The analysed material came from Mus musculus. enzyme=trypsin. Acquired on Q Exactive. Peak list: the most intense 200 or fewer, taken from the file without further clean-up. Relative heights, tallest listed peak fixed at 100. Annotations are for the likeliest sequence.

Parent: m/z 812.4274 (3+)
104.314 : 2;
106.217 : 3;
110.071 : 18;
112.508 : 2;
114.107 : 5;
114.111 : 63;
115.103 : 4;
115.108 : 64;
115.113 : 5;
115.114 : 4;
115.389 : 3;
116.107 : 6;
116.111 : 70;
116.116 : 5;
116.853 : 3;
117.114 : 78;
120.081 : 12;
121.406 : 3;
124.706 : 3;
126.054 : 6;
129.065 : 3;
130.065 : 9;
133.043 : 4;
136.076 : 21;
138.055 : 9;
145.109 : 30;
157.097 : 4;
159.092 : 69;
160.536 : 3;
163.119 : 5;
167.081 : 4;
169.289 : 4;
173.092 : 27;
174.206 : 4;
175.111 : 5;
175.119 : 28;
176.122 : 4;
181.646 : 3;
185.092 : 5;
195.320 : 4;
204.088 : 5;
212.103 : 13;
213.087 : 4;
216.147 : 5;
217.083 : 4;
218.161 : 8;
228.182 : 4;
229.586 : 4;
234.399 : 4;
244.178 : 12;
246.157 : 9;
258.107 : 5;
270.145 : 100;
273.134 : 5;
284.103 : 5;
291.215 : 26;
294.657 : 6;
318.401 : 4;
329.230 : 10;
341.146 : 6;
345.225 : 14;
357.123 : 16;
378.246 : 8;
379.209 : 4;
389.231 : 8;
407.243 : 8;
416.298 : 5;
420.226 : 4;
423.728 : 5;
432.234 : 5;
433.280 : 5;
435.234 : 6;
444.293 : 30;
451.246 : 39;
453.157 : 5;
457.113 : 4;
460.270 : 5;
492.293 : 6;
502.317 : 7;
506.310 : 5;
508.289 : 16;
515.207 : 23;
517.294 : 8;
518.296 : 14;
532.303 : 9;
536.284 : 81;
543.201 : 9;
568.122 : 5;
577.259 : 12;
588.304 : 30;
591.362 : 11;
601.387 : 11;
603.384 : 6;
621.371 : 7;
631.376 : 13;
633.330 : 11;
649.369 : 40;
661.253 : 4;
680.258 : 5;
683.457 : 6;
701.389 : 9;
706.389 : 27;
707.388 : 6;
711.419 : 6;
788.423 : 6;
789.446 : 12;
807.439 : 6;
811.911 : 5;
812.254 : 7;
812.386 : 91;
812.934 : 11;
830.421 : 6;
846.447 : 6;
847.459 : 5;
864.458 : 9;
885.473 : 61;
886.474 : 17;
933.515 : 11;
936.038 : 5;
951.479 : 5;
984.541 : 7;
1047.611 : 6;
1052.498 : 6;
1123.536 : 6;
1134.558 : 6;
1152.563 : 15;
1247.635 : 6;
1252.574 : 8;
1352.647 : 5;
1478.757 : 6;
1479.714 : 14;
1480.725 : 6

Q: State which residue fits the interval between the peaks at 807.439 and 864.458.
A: The peaks are 57.019 apart, matching glycine (G) with residue mass 57.021.

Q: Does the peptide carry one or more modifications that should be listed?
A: Yes. Mods: an iTRAQ 4-plex tag on the N-terminus, carbamidomethylation on C18 and an iTRAQ 4-plex tag on K19.

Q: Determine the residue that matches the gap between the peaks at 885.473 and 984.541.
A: That is a gap of 99.068, so it matches valine (V) (residue mass 99.068).

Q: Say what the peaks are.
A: 110.071 -> imm H, 114.107 -> reporter, 114.111 -> reporter, 115.103 -> reporter, 115.108 -> reporter, 115.113 -> reporter, 115.114 -> reporter, 116.107 -> reporter, 116.111 -> reporter, 116.116 -> reporter, 117.114 -> reporter, 120.081 -> imm F, 133.043 -> imm C(cam), 145.109 -> tag ion, 159.092 -> imm W, 218.161 -> a1+, 246.157 -> b1+, 291.215 -> y1+, 294.657 -> y3++, 345.225 -> b2+, 416.298 -> a3+, 435.234 -> internal PSIH, 444.293 -> b3+, 451.246 -> y2+, 588.304 -> y3+, 591.362 -> b4+, 701.389 -> y4+, 706.389 -> b5+, 707.388 -> b5+ isotope, 788.423 -> y5+, 807.439 -> b6+, 846.447 -> b7-H2O+, 864.458 -> b7+, 885.473 -> y6+, 886.474 -> y6+ isotope, 984.541 -> y7+, 1134.558 -> b10-H2O+, 1152.563 -> b10+, 1247.635 -> b11-H2O+

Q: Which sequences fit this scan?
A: [iTRAQ4plex]-TVVFDTGSSNLWVPSIHC[Carbamidomethyl]K[iTRAQ4plex]
ID confidence: 99%
Other candidates: none close

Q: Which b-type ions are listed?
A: b1, b2, b3, b4, b5, b6, b7 and b10.

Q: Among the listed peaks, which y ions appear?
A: y1, y2, y3, y4, y5, y6 and y7.

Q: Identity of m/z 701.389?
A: The signal at m/z 701.389 corresponds to y4+, namely the last 4 residues (IHCK), charge 1+.

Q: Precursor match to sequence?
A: The calculated m/z is 812.4259, so the error is +1.9 ppm.